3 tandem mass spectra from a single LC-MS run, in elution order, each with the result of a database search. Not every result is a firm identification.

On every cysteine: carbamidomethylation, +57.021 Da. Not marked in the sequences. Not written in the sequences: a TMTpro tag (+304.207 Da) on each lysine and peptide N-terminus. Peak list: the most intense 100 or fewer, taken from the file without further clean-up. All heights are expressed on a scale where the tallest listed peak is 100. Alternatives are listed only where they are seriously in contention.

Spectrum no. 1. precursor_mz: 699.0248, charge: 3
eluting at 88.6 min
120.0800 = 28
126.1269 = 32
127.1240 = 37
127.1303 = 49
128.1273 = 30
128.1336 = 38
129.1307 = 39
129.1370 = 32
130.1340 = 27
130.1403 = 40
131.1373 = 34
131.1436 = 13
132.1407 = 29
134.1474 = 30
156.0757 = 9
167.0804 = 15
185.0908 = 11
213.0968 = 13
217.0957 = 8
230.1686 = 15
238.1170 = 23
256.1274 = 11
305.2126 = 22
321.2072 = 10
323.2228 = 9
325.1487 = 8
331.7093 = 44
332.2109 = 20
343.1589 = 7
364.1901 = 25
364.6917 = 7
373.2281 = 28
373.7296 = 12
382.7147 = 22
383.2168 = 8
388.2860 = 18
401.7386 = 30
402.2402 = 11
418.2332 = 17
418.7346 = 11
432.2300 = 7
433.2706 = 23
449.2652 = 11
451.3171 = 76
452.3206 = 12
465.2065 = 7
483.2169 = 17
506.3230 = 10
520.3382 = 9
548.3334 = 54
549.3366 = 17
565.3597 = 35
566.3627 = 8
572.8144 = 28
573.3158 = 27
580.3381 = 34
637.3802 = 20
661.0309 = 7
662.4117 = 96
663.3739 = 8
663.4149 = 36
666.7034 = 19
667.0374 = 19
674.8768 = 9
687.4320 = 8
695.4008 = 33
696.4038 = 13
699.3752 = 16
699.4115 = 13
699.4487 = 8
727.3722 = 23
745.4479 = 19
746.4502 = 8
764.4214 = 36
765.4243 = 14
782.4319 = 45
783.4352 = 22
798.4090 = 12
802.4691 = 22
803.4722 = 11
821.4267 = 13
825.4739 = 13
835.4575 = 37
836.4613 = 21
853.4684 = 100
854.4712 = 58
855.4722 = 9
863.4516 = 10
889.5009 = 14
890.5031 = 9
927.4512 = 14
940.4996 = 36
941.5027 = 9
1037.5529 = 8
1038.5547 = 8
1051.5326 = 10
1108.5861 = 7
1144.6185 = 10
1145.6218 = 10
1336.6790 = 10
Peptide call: GSVFSAPSASGT[+79.9663]PNK
Probability: 98%
Formula: C76[13C]14H146N19[15N]4O31P
Theoretical neutral mass: 2094.0644 Da
Order taken from the database: G1-S2, P7-S8, S10-T12
Labelled peaks: 853.4684 b6, 662.4117 y3, 451.3171 y1, 854.4712 b6 13C, 548.3334 b3, 127.1303 tag reporter, 782.4319 b5, 331.7093 y3++, 130.1403 tag reporter, 129.1307 tag reporter, 128.1336 tag reporter, 835.4575 b6-H2O, 127.1240 tag reporter, 663.4149 y3 13C, 764.4214 b5-H2O, 565.3597 y2, 131.1373 tag reporter, 695.4008 b4, 129.1370 tag reporter, 126.1269 tag reporter, 134.1474 tag reporter, 401.7386 y5-H3PO4++, 128.1273 tag reporter, 132.1407 tag reporter, 373.2281 y4-H3PO4++, 572.8144 y9-H3PO4++, 120.0800 imm(F), 130.1340 tag reporter, 573.3158 y9-H3PO4++ 13C, 238.1170 internal SAP-H2O, 783.4352 b5 13C, 802.4691 y5-H3PO4, 305.2126 intact tag, 836.4613 b6-H2O 13C, 332.2109 y3++ 13C, 745.4479 y4-H3PO4, 549.3366 b3 13C, 167.0804 internal PS-H2O, 889.5009 y6-H3PO4, 765.4243 b5-H2O 13C, 696.4038 b4 13C, 825.4739 a6, 131.1436 tag reporter, 373.7296 y4-H3PO4++ 13C, 452.3206 y1 13C, 449.2652 b2, 256.1274 internal SAP, 803.4722 y5-H3PO4 13C, 185.0908 internal PS, 402.2402 y5-H3PO4++ 13C, 1144.6185 y9-H3PO4, 1145.6218 y9-H3PO4 13C, 855.4722 b6 13C2, 890.5031 y6-H3PO4 13C, 520.3382 a3, 746.4502 y4-H3PO4 13C, 566.3627 y2 13C, 1037.5529 b8, 1038.5547 b8 13C, 1108.5861 b9, 343.1589 internal SAPS

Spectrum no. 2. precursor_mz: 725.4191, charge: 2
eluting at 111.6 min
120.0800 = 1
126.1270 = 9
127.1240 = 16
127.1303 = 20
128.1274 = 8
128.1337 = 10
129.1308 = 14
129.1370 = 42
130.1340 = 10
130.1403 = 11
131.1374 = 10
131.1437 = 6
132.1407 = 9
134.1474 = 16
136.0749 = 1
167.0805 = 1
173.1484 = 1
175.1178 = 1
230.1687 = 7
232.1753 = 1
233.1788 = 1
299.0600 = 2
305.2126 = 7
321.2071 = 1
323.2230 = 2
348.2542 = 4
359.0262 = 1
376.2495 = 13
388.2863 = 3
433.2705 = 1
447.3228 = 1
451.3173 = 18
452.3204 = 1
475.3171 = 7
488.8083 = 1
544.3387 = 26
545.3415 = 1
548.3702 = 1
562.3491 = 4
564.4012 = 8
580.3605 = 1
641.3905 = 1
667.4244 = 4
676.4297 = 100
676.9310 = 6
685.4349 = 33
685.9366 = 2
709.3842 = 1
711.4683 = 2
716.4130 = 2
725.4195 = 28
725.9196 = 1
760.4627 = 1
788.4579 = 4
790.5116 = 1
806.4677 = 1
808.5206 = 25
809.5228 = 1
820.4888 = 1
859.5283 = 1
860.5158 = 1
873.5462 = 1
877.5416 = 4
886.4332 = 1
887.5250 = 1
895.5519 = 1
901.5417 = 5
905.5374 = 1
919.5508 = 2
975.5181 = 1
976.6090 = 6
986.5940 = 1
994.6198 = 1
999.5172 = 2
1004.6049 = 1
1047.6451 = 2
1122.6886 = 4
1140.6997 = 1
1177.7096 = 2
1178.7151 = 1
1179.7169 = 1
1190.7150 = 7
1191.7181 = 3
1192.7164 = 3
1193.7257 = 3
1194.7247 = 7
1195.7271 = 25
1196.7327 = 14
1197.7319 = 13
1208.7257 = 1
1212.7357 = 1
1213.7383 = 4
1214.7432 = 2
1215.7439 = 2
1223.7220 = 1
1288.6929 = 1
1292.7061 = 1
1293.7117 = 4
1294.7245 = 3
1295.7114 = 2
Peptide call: AVS[+79.9663]PFLK
Probability: 99%
Formula: C53[13C]14H111N10[15N]4O18P
Theoretical neutral mass: 1448.8289 Da
Order taken from the database: none
Labelled peaks: 676.4297 prec-H3PO4++, 129.1370 tag reporter, 725.4195 prec++, 544.3387 b3-H3PO4, 808.5206 y4, 127.1303 tag reporter, 451.3173 y1, 134.1474 tag reporter, 127.1240 tag reporter, 129.1308 tag reporter, 376.2495 b1, 130.1403 tag reporter, 130.1340 tag reporter, 128.1337 tag reporter, 131.1374 tag reporter, 132.1407 tag reporter, 126.1270 tag reporter, 128.1274 tag reporter, 564.4012 y2, 475.3171 b2, 305.2126 intact tag, 976.6090 y6-H3PO4, 131.1437 tag reporter, 676.9310 prec-H3PO4++ 13C, 901.5417 b6-H3PO4, 877.5416 y5-H3PO4, 348.2542 a1, 788.4579 b5-H3PO4, 716.4130 prec-H2O++, 711.4683 y3, 999.5172 b6, 809.5228 y4 13C, 725.9196 prec++ 13C, 641.3905 b4-H3PO4, 886.4332 b5, 447.3228 a2, 120.0800 imm(F), 452.3204 y1 13C, 545.3415 b3-H3PO4 13C, 488.8083 y6-H3PO4++, 975.5181 y5, 790.5116 y4-H2O

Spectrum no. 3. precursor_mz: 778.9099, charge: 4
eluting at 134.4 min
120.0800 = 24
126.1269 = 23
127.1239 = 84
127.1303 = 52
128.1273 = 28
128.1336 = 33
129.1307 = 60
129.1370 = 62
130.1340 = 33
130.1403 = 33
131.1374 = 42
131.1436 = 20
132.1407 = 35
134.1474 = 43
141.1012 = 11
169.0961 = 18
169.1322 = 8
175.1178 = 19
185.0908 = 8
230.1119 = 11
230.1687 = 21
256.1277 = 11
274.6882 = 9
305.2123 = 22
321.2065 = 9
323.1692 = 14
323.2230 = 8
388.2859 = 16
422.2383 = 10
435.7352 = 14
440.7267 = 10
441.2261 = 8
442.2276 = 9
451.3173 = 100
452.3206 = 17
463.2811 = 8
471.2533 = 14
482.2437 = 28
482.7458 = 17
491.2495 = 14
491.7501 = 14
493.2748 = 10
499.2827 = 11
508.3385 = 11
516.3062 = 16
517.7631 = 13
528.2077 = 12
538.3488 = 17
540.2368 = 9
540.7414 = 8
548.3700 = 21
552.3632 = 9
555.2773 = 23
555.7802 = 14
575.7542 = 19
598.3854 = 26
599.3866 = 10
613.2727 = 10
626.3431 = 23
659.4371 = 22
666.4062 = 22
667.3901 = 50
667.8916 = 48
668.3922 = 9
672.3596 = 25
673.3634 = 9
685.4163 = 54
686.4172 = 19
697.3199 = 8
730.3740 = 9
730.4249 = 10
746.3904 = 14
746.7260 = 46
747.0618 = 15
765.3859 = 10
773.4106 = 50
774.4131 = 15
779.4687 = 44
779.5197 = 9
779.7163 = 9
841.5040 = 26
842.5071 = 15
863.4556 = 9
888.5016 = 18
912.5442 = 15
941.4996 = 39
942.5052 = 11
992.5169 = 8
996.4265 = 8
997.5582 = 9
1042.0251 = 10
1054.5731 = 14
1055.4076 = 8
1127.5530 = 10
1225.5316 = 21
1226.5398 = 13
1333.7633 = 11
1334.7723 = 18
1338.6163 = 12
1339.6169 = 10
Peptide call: GPGSS[+79.9663]PETAGIPASVSPPQVAGVSFK
Probability: 70%
Competing matches: GPGS[+79.9663]SPETAGIPASVSPPQVAGVSFK 25%
Same sequence; the site is what is uncertain.
Labelled peaks (top candidate): 451.3173 y1, 127.1239 tag reporter, 129.1370 tag reporter, 129.1307 tag reporter, 685.4163 y3, 127.1303 tag reporter, 667.3901 y10++, 667.8916 y10++ 13C, 134.1474 tag reporter, 131.1374 tag reporter, 132.1407 tag reporter, 130.1340 tag reporter, 130.1403 tag reporter, 128.1336 tag reporter, 128.1273 tag reporter, 598.3854 y2, 841.5040 y5, 672.3596 b5-H3PO4, 120.0800 imm(F), 126.1269 tag reporter, 305.2123 intact tag, 1225.5316 b10, 131.1436 tag reporter, 686.4172 y3 13C, 1334.7723 y10 13C, 452.3206 y1 13C, 516.3062 b3, 842.5071 y5 13C, 912.5442 y6, 323.1692 internal PPQ, 1226.5398 b10 13C, 1338.6163 b11, 1333.7633 y10, 230.1119 internal TAG, 256.1277 internal PAS, 1339.6169 b11 13C, 1127.5530 b10-H3PO4, 422.2383 internal PPQV, 493.2748 internal PPQVA, 599.3866 y2 13C, 668.3922 y10++ 13C2, 442.2276 internal PASVS, 673.3634 b5-H3PO4 13C, 996.4265 b7

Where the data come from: Sample details: fraction: 6. The protease here was trypsin. The fragmentation method was HCD.